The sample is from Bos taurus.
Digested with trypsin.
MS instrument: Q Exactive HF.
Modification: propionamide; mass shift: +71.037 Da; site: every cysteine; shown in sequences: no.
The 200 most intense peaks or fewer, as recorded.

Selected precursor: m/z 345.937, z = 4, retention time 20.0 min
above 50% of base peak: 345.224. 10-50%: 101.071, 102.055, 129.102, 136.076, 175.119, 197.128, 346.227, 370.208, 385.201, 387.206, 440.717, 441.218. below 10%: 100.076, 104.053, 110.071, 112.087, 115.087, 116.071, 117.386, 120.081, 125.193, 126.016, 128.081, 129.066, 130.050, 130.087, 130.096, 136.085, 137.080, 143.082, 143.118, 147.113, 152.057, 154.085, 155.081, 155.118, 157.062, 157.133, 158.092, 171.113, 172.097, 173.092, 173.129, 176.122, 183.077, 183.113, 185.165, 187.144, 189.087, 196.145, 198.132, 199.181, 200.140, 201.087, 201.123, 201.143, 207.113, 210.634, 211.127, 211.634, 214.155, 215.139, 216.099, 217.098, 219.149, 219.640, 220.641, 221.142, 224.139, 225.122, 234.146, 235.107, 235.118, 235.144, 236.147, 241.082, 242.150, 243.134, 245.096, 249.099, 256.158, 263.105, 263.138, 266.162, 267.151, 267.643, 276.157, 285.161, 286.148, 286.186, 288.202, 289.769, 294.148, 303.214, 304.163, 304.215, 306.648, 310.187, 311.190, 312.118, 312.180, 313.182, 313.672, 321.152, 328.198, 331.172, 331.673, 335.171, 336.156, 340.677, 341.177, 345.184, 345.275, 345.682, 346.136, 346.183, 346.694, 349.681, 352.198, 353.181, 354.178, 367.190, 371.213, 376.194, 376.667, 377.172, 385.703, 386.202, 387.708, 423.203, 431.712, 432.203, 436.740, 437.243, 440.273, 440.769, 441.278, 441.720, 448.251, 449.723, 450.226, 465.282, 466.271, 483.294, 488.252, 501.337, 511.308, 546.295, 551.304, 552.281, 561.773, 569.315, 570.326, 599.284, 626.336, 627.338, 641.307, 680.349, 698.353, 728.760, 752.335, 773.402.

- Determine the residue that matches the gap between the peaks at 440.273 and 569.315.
  That is a gap of 129.042, so it matches glutamate (E) (residue mass 129.043).

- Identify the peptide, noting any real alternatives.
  {"QLQLEAEEHRK": "confident"}

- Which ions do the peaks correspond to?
  101.07 = a1, 102.06 = E immonium, 110.07 = H immonium, 112.09 = R-17 immonium, 129.10 = y1-18, 130.09 = y1-17, 147.11 = y1, 173.09 = EA-28 internal, 183.08 = EA-18 internal, 201.09 = EA internal, 214.16 = a2, 215.14 = LE-28 internal, 220.64 = y3^2, 221.14 = y3^2 M+1, 224.14 = b2-18, 225.12 = b2-17, 242.15 = b2, 243.13 = LE internal, 276.16 = y4-18^2, 285.16 = y4^2, 286.19 = y2-17, 303.21 = y2, 304.22 = y2 M+1, 340.68 = y5-18^2, 341.18 = y5-18^2 M+1, 349.68 = y5^2, 352.20 = b3-18, 353.18 = b3-17, 370.21 = b3, 371.21 = b3 M+1, 376.19 = y6-18^2, 385.20 = y6^2, 385.70 = y6^2 M+1, 386.20 = y6^2 M+2, 440.27 = y3, 440.72 = y7-18^2, 441.22 = y7-18^2 M+1, 441.72 = y7-18^2 M+2, 449.72 = y7^2, 450.23 = y7^2 M+1, 465.28 = b4-18, 483.29 = b4, 551.30 = y4-18, 569.32 = y4, 680.35 = y5-18, 698.35 = y5